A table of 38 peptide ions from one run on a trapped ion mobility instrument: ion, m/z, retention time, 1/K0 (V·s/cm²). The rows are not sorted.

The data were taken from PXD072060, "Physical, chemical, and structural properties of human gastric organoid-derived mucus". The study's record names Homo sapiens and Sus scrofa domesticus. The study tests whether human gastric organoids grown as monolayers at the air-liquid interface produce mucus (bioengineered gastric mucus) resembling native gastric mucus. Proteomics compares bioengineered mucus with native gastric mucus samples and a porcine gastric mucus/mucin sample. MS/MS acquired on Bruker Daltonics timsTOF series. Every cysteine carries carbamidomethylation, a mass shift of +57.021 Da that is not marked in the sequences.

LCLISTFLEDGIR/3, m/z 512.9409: 64.1 min, 1/K0 0.761
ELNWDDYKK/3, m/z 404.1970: 23.1 min, 1/K0 0.685
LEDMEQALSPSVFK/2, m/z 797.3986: 45.4 min, 1/K0 1.004
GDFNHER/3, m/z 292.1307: 2.4 min, 1/K0 0.622
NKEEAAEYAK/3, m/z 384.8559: 4.6 min, 1/K0 0.718
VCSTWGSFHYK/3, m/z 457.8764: 28.3 min, 1/K0 0.750
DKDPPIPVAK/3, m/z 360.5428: 17.0 min, 1/K0 0.710
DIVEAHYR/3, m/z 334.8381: 14.8 min, 1/K0 0.685
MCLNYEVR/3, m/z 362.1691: 25.8 min, 1/K0 0.700
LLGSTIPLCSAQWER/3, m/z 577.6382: 46.5 min, 1/K0 0.813
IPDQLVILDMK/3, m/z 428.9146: 48.7 min, 1/K0 0.710
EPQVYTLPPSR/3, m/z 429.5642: 25.3 min, 1/K0 0.758
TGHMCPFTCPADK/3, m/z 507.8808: 19.8 min, 1/K0 0.740
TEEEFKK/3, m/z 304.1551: 3.3 min, 1/K0 0.645
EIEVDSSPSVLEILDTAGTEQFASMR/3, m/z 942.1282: 70.2 min, 1/K0 0.990
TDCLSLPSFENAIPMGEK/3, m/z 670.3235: 54.0 min, 1/K0 0.826
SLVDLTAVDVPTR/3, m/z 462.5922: 43.0 min, 1/K0 0.791
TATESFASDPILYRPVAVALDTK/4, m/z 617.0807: 55.0 min, 1/K0 0.829
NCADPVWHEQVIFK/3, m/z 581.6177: 38.8 min, 1/K0 0.851
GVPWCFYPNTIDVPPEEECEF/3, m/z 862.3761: 63.0 min, 1/K0 0.898
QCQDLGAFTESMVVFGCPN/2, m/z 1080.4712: 56.6 min, 1/K0 1.138
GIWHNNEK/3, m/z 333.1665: 8.0 min, 1/K0 0.665
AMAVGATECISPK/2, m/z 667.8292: 23.4 min, 1/K0 0.945
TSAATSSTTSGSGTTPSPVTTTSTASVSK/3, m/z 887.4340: 21.6 min, 1/K0 0.959
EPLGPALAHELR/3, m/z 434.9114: 33.2 min, 1/K0 0.783
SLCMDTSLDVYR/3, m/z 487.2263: 37.5 min, 1/K0 0.764
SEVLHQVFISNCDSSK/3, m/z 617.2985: 29.0 min, 1/K0 0.781
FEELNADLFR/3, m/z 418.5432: 43.2 min, 1/K0 0.723
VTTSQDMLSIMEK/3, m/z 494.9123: 39.5 min, 1/K0 0.742
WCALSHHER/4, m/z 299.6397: 10.9 min, 1/K0 0.626
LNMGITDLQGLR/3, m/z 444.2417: 44.0 min, 1/K0 0.747
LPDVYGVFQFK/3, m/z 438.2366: 53.5 min, 1/K0 0.739
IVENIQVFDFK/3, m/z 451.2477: 46.7 min, 1/K0 0.752
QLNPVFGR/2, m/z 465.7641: 23.8 min, 1/K0 0.777
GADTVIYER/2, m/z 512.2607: 16.9 min, 1/K0 0.796
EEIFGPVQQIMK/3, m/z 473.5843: 47.2 min, 1/K0 0.772
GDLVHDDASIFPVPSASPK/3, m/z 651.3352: 42.3 min, 1/K0 0.820
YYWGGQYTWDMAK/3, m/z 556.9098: 45.1 min, 1/K0 0.785